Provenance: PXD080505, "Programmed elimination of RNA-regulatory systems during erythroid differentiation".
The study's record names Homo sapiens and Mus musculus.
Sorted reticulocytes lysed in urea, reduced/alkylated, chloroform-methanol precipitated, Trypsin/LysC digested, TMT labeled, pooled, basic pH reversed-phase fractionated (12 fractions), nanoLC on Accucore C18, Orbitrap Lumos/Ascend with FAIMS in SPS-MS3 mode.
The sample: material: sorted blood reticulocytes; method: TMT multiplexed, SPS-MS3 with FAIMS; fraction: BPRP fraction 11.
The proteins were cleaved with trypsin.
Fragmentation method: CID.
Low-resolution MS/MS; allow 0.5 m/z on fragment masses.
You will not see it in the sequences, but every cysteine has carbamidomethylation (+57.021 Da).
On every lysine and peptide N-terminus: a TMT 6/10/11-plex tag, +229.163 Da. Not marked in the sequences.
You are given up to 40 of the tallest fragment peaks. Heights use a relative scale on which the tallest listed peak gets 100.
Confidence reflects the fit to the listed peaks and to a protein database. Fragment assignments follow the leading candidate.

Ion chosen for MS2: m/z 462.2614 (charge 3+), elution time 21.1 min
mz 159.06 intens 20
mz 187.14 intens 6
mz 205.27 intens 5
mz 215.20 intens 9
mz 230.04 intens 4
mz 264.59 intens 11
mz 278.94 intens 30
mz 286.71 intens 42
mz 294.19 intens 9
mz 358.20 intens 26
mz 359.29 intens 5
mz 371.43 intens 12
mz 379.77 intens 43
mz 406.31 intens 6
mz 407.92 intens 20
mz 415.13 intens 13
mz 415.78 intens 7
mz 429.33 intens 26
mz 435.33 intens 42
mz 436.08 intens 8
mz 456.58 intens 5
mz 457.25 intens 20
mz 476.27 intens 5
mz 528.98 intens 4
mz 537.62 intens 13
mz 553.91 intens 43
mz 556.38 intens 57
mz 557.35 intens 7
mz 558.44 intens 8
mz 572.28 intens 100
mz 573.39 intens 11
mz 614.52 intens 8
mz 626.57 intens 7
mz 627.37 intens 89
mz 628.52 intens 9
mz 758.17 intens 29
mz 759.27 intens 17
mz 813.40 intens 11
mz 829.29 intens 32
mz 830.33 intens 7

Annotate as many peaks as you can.
435.33 (y3), 572.28 (y4), 286.71 (y4++), 379.77 (y5++), 829.29 (y6), 415.13 (y6++), 358.20 (b1), 457.25 (b2), 556.38 (b3), 627.37 (b4), 813.40 (b5), 476.27 (b6++), 553.91 (b7++), 406.31 (y6-H2O++), 429.33 (a2), 278.94 (y2 or b3++), 159.06 (immonium W), 359.29 (b1 isotope), 557.35 (b3 isotope), 573.39 (y4 isotope), 628.52 (b4 isotope), 830.33 (y6 isotope)

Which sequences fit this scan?
QVVAWHRPY
Reliability: almost certain, 99%

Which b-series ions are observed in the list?
b1, b2, b3, b4, b5, b6 and b7.

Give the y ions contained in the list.
y3, y4, y5 and y6.

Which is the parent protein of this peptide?
Probable E3 ubiquitin-protein ligase HERC1 (HERC1, Q15751, Homo sapiens), residues 741 to 749; it is shared, with other genes numbering 1.

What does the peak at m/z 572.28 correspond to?
The signal at m/z 572.28 is annotated y4: the last 4 residues (HRPY), charge 1+.